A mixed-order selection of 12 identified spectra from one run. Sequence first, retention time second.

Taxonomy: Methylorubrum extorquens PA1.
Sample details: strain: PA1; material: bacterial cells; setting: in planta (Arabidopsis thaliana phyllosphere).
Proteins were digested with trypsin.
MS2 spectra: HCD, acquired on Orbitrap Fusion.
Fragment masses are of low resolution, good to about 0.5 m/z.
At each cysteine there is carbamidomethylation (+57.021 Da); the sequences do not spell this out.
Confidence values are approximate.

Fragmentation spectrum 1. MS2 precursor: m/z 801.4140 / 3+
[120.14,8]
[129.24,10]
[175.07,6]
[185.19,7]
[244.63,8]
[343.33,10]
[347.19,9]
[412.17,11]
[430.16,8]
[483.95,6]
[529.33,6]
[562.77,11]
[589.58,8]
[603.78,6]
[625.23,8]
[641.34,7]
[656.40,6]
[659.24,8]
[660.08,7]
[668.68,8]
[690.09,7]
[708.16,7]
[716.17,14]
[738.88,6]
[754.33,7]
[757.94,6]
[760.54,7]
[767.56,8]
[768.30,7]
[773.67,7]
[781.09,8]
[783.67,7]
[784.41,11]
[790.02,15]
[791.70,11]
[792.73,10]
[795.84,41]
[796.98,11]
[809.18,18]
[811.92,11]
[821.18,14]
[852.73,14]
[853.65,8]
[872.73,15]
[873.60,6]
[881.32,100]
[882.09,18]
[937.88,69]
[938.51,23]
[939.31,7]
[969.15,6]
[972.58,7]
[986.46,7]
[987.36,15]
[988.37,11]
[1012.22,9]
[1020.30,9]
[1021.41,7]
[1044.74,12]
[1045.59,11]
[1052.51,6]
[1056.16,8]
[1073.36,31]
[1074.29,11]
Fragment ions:
y1 175.07
b5-H2O 412.17
b5 430.16
b6 529.33
b14^2+ 668.68
y13^2+ 716.17
b9-H2O 768.30
p-H2O^3+ 795.84
y14^2+ 809.18
y15^2+ or b17^2+ 852.73
y16^2+ 881.32
y17^2+ 937.88
b10 972.58
y18^2+ 987.36
y19^2+ 1044.74
y20^2+ 1073.36
Assignment: SGLGDVIGSWIGHGPNREIAPNR
Conf.: very strong
Retention time: 73.2 min

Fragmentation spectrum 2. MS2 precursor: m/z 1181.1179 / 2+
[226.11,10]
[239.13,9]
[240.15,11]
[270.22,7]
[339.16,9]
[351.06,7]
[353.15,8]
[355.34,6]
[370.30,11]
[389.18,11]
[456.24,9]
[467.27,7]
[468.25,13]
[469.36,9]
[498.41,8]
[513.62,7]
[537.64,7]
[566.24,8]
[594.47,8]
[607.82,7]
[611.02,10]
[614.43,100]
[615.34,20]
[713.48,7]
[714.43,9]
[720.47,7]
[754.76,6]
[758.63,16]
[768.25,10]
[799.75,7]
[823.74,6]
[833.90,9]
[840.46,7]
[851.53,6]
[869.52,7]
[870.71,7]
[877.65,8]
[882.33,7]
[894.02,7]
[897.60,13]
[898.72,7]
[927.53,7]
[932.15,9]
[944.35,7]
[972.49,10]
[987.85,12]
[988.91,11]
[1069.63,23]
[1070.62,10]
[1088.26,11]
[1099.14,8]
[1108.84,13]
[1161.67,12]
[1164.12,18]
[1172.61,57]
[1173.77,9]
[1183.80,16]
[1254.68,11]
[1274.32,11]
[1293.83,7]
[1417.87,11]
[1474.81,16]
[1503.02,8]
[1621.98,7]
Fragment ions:
b2-H2O 239.13
b2-NH3 240.15
b3-NH3 353.15
b3 370.30
y3 389.18
b5-H2O 594.47
y5 614.43
y5 isotope 615.34
y6 713.48
b7-H2O 869.52
b8-NH3 927.53
y8 972.49
y9 1069.63
y9 isotope 1070.62
b10-NH3 1161.67
y10 1183.80
y11 1254.68
y12 1417.87
y13 1474.81
y14 1621.98
Assignment: QKLIEQFGYANPMQVPQIEK
Conf.: very strong
Retention time: 69.5 min

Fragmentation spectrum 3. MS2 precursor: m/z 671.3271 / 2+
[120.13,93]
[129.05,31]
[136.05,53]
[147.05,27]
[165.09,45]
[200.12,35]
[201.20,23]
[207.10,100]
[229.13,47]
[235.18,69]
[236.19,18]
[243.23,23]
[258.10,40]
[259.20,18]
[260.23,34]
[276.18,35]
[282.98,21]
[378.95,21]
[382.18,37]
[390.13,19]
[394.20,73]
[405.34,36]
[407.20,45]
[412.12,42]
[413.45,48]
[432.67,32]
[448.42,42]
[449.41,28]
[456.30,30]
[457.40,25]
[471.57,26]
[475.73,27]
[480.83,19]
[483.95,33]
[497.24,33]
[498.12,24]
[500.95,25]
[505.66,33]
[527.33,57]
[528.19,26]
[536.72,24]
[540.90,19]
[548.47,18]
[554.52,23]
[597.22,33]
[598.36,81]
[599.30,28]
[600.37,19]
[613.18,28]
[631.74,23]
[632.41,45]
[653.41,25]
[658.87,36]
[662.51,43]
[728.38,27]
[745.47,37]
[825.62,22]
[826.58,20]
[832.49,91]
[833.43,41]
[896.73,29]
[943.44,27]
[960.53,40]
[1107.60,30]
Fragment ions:
immonium F 120.13
immonium Y 136.05
y1 147.05
a2 207.10
b2 235.18
b3 382.18
y3 390.13
y8^2+ 480.83
y9^2+ 554.52
b5 597.22
y5 632.41
p-H2O^2+ 662.51
y6-NH3 728.38
y6 745.47
y7 832.49
y7 isotope 833.43
y8-NH3 943.44
y8 960.53
y9 1107.60
Assignment: AYFQSINQDQK
Conf.: very strong
Retention time: 36.9 min

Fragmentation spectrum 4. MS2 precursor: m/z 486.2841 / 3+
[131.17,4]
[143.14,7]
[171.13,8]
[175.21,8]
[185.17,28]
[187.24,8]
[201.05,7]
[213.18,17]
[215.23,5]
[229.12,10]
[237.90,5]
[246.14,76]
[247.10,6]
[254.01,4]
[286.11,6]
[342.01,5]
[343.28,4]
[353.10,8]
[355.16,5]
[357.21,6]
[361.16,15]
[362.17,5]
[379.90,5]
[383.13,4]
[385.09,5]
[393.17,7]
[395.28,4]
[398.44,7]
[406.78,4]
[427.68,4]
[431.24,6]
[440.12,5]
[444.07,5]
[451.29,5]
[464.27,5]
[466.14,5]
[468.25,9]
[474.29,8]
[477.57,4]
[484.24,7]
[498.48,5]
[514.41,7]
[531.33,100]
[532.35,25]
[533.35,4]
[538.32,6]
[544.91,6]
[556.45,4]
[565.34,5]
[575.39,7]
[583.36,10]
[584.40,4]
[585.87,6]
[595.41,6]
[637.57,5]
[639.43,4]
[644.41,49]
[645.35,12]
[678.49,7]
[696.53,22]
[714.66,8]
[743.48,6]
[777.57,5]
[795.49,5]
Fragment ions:
y1 175.21
a2 185.17
b2 213.18
y2-NH3 229.12
y2 246.14
y3 361.16
y3 isotope 362.17
y9^2+ 451.29
y4 474.29
y5 531.33
y5 isotope 532.35
b5-H2O 538.32
b5 556.45
b6-H2O 595.41
y6 644.41
y6 isotope 645.35
y7 743.48
b8-H2O 795.49
Assignment: LVETLGTVLGLDAR
Conf.: very strong
Retention time: 82.4 min

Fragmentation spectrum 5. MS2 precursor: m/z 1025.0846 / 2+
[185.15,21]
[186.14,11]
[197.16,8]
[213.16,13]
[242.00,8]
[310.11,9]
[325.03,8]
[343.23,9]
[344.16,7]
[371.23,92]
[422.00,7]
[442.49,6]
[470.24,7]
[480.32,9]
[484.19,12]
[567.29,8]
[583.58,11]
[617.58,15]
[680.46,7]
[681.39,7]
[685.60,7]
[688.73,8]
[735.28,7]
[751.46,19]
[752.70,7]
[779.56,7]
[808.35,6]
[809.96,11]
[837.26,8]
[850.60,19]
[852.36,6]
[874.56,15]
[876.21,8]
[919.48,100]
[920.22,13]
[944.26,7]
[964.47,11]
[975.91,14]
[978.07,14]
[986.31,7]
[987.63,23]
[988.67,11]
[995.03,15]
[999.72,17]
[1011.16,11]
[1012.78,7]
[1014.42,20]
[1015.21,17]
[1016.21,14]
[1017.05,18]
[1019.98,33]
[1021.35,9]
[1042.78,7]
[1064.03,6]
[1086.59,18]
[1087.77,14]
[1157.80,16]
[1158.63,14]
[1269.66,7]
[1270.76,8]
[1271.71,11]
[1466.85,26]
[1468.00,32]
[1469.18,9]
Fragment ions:
a2 185.15
b2 213.16
b3 310.11
b7 680.46
y14^2+ 685.60
a8 751.46
b8 779.56
b9-H2O or y9 874.56
y19^2+ 919.48
y20^2+ 975.91
y10 987.63
y10 isotope 988.67
y11 1086.59
y11 isotope 1087.77
y12 or b12-H2O 1157.80
y13 1270.76
y15 1466.85
Assignment: VIPSGEPVLAVLELNAGTAAK
Conf.: very strong
Retention time: 93.6 min

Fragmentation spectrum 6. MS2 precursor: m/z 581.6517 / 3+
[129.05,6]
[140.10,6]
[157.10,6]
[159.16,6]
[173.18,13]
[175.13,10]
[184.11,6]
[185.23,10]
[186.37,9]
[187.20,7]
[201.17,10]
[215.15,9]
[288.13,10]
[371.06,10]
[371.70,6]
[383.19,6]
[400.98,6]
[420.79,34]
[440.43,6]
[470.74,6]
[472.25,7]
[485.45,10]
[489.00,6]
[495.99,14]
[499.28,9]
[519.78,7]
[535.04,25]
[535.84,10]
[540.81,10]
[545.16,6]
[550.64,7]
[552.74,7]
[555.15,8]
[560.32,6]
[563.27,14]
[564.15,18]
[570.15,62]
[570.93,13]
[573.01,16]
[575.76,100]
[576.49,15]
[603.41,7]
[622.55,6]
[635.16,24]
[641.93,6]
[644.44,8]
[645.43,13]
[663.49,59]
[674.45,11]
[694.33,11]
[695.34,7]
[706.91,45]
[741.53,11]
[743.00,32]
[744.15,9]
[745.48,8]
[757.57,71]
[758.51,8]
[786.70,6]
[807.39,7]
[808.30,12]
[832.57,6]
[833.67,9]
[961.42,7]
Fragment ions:
y1 175.13
y7^2+ 420.79
y8^2+ 485.45
y9^2+ 535.04
y4 545.16
y10^2+ 570.15
p-H2O^3+ 575.76
y11^2+ 635.16
y5 644.44
y12^2+ 663.49
y13^2+ or b14^2+ 706.91
y6 741.53
y14^2+ 757.57
y15^2+ 808.30
Assignment: QTTSGEAVEVPVTLRR
Conf.: very strong
Retention time: 43.4 min

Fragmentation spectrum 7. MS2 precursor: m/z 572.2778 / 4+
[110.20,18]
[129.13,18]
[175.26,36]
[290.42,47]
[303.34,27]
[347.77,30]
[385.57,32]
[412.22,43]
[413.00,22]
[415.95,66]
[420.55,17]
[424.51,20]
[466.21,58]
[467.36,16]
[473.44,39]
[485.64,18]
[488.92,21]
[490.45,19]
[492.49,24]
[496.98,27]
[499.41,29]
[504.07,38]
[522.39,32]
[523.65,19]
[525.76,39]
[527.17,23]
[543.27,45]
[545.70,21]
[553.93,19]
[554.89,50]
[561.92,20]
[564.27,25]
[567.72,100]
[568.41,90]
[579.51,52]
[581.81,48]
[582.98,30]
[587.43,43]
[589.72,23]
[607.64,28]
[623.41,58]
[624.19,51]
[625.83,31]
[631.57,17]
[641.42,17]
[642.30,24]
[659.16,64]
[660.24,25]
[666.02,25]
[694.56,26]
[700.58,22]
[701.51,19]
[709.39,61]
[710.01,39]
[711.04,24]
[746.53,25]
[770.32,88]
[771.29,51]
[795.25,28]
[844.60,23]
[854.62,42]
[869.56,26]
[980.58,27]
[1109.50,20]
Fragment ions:
immonium H 110.20
y1 175.26
y4^2+ 290.42
y2 303.34
y5^2+ 347.77
b3 412.22
y10^3+ 415.95
y3 466.21
y3 isotope 467.36
y12^3+ 473.44
b4 527.17
y9^2+ 554.89
y4 579.51
y15^3+ 587.43
b10^2+ 589.72
y10^2+ 623.41
y16^3+ 625.83
b5 642.30
y11^2+ 659.16
y5 694.56
y12-H2O^2+ 700.58
y12^2+ 709.39
b13^2+ 746.53
b6 770.32
b6 isotope 771.29
y6 795.25
b15^2+ 854.62
b7 869.56
y8 980.58
Assignment: [Gln->pyro-Glu]-QYHDDQVTAHKNATDLYKR
Conf.: very strong
Retention time: 28.3 min

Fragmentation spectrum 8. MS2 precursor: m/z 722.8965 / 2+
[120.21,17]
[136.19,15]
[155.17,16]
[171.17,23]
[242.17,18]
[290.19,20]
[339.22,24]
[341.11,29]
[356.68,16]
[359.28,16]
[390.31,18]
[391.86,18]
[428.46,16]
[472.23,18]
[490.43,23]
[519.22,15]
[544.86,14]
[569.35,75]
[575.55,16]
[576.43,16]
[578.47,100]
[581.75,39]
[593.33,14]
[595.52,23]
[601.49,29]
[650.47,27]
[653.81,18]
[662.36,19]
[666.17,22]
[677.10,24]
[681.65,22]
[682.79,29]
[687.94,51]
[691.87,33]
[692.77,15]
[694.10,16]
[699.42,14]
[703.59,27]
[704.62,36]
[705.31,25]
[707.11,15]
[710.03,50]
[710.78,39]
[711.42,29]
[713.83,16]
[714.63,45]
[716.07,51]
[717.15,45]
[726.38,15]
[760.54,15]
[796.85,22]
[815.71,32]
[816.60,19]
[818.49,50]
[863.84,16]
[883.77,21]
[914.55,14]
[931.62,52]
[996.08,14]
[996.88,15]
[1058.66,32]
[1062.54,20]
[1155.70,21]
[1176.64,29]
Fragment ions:
b2-H2O 171.17
b3 290.19
y3 or a4 359.28
y4 472.23
y11^2+ 578.47
y5 601.49
y7 815.71
y7 isotope 816.60
y8 914.55
y10 1058.66
y11 1155.70
Assignment: GMTPGSVTLEIALR
Conf.: very strong
Retention time: 74.4 min

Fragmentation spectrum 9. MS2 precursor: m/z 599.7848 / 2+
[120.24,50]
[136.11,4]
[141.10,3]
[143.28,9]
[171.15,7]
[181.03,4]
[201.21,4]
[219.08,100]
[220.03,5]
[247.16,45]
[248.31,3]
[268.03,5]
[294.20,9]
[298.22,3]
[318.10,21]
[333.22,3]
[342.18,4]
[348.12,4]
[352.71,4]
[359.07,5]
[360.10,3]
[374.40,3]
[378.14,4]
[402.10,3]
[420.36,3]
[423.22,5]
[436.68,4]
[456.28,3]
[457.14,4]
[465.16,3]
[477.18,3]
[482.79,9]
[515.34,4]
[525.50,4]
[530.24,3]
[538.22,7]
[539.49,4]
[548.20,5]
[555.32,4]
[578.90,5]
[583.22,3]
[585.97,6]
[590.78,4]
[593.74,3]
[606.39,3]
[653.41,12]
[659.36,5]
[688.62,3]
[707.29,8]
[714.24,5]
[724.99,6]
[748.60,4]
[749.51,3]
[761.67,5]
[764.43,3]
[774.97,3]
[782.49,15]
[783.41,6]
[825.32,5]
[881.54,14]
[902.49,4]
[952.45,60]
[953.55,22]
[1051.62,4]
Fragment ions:
a2 219.08
b2 247.16
y2 294.20
b3 318.10
y3 423.22
y4 538.22
y5 653.41
y6 782.49
y6 isotope 783.41
y7 881.54
y8 952.45
y8 isotope 953.55
y9 1051.62
Assignment: FVAVEDDEFK
Conf.: very strong
Retention time: 51.3 min

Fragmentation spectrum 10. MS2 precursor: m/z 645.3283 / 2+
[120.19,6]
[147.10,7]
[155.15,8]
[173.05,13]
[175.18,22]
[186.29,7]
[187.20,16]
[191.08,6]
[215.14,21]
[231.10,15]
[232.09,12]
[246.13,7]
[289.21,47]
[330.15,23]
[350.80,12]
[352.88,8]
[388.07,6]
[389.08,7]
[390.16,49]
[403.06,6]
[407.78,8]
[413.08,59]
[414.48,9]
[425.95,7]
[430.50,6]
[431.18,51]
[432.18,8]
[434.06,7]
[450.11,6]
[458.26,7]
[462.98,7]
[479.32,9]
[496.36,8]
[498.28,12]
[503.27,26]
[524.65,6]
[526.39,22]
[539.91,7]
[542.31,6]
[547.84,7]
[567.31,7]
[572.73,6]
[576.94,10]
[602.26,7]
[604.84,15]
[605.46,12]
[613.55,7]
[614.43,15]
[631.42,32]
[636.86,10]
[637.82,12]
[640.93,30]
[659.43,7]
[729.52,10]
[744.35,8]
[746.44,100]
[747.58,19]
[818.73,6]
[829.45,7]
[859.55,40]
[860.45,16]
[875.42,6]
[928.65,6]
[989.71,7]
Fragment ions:
immonium F 120.19
y1 175.18
y2-NH3 215.14
a2 231.10
y3 289.21
b3 330.15
y4 390.16
b4-H2O 413.08
b4 431.18
b4 isotope 432.18
y5 503.27
b5-H2O 526.39
y6-NH3 614.43
y6 631.42
b6 659.43
y7 746.44
y7 isotope 747.58
y8 859.55
y8 isotope 860.45
Assignment: [Gln->pyro-Glu]-QFATLDQLTGGR
Conf.: very strong
Retention time: 92.6 min

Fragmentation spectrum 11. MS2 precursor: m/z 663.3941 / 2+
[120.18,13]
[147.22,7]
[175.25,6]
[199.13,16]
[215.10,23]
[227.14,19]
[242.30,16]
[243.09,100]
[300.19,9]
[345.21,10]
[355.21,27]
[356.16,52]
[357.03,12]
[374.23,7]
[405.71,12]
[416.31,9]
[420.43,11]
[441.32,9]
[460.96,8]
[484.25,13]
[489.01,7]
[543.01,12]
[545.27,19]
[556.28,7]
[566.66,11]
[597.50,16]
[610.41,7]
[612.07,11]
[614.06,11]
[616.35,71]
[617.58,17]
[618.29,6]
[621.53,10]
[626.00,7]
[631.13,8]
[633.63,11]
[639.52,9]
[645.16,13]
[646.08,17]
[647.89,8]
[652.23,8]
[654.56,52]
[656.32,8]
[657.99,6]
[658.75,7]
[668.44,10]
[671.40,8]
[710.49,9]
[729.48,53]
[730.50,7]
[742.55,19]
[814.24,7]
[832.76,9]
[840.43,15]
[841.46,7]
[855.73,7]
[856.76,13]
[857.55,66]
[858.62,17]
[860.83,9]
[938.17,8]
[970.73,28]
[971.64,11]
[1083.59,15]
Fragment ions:
y1 175.25
a2 215.10
b2 243.09
y3 345.21
b3 356.16
b3 isotope 357.03
y4 416.31
a4 441.32
y5 545.27
b5 597.50
y6 616.35
p-H2O^2+ 654.56
b6 710.49
y7 729.48
y7 isotope 730.50
y8-NH3 840.43
y8-NH3 isotope 841.46
y8 857.55
y8 isotope 858.62
y9 970.73
y9 isotope 971.64
y10 1083.59
Assignment: LELLQIAEAVAR
Conf.: very strong
Retention time: 92.6 min

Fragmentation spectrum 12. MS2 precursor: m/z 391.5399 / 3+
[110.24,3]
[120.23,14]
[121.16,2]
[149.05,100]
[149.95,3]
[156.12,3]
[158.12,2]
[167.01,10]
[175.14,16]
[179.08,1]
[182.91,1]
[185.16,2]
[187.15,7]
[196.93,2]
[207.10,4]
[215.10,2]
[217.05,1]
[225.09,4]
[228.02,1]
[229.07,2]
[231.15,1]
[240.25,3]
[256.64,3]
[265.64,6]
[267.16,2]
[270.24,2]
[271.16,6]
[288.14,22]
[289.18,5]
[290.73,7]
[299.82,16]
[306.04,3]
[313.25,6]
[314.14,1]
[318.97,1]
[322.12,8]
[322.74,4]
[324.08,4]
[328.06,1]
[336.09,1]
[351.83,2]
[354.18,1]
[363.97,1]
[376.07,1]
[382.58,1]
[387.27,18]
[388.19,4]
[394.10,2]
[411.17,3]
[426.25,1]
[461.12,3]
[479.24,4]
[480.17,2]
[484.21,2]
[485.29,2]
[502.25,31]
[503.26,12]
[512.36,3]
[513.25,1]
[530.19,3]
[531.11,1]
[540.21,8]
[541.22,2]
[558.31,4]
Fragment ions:
immonium F 120.23
y1 175.14
b2 187.15
y2 288.14
b3 324.08
y3 387.27
y3 isotope 388.19
b4 411.17
y4 502.25
y4 isotope 503.26
Assignment: GEHSFLDVLR
Conf.: very strong
Retention time: 58.2 min